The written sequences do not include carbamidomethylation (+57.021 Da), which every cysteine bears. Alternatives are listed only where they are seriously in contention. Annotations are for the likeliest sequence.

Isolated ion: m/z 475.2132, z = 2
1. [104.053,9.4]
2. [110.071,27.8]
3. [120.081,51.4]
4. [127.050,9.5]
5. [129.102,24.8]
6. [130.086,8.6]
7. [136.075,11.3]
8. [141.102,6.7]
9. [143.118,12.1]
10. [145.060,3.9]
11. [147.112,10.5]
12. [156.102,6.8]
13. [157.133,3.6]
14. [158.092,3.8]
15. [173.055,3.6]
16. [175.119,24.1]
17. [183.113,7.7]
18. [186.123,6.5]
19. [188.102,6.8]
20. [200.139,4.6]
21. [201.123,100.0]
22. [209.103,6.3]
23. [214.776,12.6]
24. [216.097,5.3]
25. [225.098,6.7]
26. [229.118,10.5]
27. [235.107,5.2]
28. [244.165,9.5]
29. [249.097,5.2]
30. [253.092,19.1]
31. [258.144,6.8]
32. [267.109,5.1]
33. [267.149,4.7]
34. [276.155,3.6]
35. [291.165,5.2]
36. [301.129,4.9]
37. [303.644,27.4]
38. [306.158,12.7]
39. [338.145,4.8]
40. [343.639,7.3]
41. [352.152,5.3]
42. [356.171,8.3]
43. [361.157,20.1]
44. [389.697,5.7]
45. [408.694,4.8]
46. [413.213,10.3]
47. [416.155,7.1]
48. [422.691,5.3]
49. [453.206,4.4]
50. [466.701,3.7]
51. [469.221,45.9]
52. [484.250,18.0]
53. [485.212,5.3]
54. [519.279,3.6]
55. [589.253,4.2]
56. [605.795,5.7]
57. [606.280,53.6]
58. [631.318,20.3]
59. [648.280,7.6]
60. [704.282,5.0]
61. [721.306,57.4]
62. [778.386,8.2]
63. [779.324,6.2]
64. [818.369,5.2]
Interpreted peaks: {"175.119": "y1 +R", "306.158": "y2 +M", "469.221": "y3 +Y", "606.280": "y4 +H", "303.644": "y4²⁺", "721.306": "y5 +D", "361.157": "y5²⁺", "229.118": "b2 +DI", "158.092": "y1-NH3", "589.253": "y4-NH3", "704.282": "y5-NH3", "352.152": "y5-H2O²⁺", "408.694": "y6-H2O²⁺", "201.123": "a2", "466.701": "p-NH3²⁺", "225.098": "int. DH-CO", "253.092": "int. DH", "301.129": "int. HY", "416.155": "int. DHY", "104.053": "imm. M", "110.071": "imm. H", "136.075": "imm. Y"}
Proposed peptide: DIDHYMR
Probability: 95%
Error: -0.5 ppm; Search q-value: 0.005; Observed mass: 948.412 Da

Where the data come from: Recorded for this sample: organism: microbial mat metagenome (Epsilon- and Gammaproteobacteria); material: filamentous microbial biofilm; setting: shallow-water marine gas vent, about 3 m depth; extract: total protein, Laemmli buffer and urea, in-gel trypsin digest; method: label-free nanoLC-MS/MS, C18, Q Exactive HF, data-dependent acquisition. The enzyme used for digestion was trypsin.